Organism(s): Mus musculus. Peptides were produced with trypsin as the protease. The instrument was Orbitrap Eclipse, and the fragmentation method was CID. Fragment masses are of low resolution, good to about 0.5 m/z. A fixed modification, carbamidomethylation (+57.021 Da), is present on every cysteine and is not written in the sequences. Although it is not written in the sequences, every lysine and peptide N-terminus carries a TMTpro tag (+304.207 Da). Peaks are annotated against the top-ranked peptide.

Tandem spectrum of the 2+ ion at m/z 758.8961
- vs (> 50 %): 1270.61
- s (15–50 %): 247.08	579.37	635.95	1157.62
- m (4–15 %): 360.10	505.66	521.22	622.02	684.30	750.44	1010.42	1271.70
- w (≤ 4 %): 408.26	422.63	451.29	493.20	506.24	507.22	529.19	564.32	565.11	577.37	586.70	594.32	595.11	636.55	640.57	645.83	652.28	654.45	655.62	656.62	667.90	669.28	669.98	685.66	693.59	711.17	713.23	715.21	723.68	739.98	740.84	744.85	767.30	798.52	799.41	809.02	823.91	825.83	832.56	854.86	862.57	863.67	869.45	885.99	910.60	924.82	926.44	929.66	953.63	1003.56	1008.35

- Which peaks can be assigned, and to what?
  247.08 [y2] | 360.10 [y3] | 493.20 [b2] | 564.32 [b3] | 953.63 [y7] | 1010.42 [b6] | 1157.62 [b7] | 1270.61 [b8] | 1271.70 [b8 iso1]

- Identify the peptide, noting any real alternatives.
  STAWPYFLPM [0.99]